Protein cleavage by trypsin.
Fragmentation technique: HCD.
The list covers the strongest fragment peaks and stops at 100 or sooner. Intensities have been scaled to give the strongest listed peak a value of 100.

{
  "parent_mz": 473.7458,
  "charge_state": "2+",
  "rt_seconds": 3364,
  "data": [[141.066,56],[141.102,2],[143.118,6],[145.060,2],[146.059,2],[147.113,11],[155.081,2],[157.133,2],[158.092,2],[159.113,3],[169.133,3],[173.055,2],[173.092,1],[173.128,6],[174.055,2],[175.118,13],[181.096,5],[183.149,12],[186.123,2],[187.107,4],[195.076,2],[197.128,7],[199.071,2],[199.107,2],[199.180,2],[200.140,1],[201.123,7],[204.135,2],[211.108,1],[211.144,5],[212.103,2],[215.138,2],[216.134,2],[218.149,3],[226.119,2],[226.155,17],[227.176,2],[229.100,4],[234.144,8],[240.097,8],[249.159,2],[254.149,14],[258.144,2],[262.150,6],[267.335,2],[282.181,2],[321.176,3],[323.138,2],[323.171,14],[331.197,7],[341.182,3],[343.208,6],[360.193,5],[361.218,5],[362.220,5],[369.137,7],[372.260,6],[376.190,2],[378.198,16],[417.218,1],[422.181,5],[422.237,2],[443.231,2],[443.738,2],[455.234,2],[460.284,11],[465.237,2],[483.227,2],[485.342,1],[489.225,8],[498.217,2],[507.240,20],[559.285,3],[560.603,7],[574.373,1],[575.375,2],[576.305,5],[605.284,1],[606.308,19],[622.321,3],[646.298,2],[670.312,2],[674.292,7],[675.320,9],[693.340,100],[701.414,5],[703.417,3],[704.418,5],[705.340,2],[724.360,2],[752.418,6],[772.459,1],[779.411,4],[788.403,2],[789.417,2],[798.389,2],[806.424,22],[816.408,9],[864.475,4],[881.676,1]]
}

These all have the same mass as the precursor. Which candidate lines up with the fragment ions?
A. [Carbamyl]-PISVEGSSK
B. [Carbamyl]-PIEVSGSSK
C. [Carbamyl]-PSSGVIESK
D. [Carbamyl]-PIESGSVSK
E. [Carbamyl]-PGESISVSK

Best fit: A

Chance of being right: 99%
Interpreted peaks:
m/z 141.066: b1
m/z 145.060: GS internal
m/z 147.113: y1
m/z 159.113: SV-CO internal
m/z 173.128: IS-CO internal
m/z 187.107: SV internal
m/z 201.123: IS internal
m/z 216.134: y2-H2O
m/z 226.155: a2
m/z 234.144: y2
m/z 254.149: b2
m/z 321.176: y3
m/z 323.171: b3-H2O
m/z 341.182: b3
m/z 378.198: y4
m/z 422.237: b4-H2O
m/z 489.225: y5-H2O
m/z 507.240: y5
m/z 606.308: y6
m/z 693.340: y7
m/z 806.424: y8